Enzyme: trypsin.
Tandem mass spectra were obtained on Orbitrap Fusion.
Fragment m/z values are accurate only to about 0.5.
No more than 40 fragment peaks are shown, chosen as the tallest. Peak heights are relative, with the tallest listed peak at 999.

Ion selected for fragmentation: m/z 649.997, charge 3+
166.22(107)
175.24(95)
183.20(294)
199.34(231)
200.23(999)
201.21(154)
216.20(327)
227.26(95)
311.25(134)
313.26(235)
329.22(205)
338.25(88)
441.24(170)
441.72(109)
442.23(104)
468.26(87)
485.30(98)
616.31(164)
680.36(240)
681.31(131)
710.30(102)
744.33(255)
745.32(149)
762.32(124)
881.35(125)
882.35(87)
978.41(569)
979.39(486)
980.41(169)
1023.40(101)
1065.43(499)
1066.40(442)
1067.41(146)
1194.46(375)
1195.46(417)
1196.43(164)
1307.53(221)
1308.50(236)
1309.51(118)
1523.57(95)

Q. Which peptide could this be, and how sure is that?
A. AQIISQLESPHQMFYR [confident, 99%]

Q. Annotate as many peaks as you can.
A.
175.24 → y1
200.23 → b2
313.26 → b3
338.25 → y2
441.24 → y6++
468.26 → y3-NH3
485.30 → y3 or a5
616.31 → y4
744.33 → y5
745.32 → y5 iso1
762.32 → y12++
881.35 → y6
882.35 → y6 iso1
978.41 → y7
1065.43 → y8
1194.46 → y9
1307.53 → y10